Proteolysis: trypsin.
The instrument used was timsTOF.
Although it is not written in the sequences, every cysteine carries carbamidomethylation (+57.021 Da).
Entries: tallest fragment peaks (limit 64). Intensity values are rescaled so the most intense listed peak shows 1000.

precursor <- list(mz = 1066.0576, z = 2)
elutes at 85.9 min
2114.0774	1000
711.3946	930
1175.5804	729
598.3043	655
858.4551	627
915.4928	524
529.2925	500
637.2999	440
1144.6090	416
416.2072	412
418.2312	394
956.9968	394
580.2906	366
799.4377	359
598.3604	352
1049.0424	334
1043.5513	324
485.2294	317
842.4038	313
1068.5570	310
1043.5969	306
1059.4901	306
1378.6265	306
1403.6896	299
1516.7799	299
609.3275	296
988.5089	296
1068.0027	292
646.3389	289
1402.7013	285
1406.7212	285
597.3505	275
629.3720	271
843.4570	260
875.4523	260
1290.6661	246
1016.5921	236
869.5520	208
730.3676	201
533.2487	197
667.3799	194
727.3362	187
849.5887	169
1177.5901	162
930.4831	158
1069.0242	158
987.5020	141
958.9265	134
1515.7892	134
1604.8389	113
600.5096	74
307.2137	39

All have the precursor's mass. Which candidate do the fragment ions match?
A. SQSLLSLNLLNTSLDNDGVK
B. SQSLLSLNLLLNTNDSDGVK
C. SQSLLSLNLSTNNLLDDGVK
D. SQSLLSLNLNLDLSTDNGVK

C, peptide SQSLLSLNLSTNNLLDDGVK. Matched b and y ions stand at 8 for A, 8 for B, 12 for C and 7 for D.

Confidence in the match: secure
Peak labels:
- b4, 416.2072
- y4, 418.2312
- b5, 529.2925
- y5, 533.2487
- y6, 646.3389
- b7-H2O, 711.3946
- b8, 843.4570
- y16 2+, 858.4551
- y9, 987.5020
- b10, 1043.5513
- b11, 1144.6090
- y11, 1175.5804
- y13, 1402.7013
- y14, 1515.7892